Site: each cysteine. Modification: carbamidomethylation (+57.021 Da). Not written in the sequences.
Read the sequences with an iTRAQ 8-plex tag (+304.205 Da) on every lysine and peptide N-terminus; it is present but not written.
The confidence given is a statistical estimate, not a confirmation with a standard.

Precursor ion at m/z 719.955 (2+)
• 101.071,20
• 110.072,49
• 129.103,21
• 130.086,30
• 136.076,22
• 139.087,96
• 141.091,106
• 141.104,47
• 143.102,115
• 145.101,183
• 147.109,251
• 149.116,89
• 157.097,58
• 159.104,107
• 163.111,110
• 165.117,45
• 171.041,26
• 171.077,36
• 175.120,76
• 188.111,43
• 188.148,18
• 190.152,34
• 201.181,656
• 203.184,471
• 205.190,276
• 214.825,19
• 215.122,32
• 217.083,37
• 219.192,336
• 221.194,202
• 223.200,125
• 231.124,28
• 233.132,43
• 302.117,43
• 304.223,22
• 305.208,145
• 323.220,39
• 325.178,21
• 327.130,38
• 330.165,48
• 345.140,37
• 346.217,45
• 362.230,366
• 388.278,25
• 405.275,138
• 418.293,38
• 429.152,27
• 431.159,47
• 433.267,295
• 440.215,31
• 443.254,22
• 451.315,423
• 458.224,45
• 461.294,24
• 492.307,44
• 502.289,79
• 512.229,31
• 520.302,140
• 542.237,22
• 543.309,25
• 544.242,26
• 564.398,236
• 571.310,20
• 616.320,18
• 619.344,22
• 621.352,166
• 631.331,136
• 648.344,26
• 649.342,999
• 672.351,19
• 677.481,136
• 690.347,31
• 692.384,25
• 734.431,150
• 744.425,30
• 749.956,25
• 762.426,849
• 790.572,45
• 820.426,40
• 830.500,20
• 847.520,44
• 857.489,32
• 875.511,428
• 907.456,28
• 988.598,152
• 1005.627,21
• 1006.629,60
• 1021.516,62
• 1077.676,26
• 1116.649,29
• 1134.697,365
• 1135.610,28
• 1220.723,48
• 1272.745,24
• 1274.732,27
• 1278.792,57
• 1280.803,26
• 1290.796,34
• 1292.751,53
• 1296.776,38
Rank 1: GASEIILK
Estimated confidence: medium, 65%
Lower-ranked matches: GASEILLK (very low, 35%)
Leucine and isoleucine cannot be told apart here.
Marked peaks (best match):
ion	m/z
y1	451.315
y2	564.398
y3	677.481
y4	790.572
y6	1006.629
y7	1077.676
b1	362.230
b2	433.267
b3	520.302
b4	649.342
b5	762.426
b6	875.511
b7	988.598
b3-H2O	502.289
b4-H2O	631.331
b5-H2O	744.425
b6-H2O	857.489
a2	405.275
a3	492.307
a4	621.352
a5	734.431
internal SEI	330.165

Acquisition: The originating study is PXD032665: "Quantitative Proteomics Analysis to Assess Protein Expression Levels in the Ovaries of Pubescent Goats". The biological source of the sample is Capra hircus. Experimental condition: strain: Anhui white goat; material: ovary; itraq mix: prepubertal and pubertal ovaries. Proteolysis was carried out with trypsin. Spectra from Q Exactive HF.